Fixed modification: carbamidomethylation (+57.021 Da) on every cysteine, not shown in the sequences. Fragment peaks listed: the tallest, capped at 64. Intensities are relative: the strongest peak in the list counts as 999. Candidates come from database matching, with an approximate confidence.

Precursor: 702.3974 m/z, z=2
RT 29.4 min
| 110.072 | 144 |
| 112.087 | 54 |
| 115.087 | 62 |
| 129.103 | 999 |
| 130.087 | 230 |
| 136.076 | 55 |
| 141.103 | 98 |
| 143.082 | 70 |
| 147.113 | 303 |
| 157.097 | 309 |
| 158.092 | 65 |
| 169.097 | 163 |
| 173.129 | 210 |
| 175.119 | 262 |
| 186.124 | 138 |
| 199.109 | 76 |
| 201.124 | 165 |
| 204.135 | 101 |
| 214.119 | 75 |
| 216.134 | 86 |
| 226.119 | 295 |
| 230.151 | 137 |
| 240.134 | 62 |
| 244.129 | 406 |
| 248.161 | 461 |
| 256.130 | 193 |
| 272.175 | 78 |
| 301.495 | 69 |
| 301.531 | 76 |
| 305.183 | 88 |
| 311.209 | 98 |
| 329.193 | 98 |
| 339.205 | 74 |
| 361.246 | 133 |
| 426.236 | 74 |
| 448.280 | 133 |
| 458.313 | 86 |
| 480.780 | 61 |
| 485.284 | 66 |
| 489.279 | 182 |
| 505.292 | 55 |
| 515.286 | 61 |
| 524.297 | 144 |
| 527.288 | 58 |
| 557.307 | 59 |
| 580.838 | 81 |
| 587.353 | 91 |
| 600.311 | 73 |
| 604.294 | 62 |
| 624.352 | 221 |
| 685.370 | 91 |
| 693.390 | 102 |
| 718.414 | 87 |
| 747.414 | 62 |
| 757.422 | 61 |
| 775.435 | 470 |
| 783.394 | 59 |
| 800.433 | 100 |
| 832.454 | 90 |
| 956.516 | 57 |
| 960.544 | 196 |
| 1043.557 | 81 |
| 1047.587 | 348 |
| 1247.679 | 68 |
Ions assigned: nothing assigned
Best candidate: not identified

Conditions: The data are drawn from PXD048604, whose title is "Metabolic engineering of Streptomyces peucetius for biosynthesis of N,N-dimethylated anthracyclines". Taxon: Streptomyces peucetius subsp. caesius. enzyme=trypsin. For these measurements the instrument was Q Exactive HF and fragmentation was done by HCD.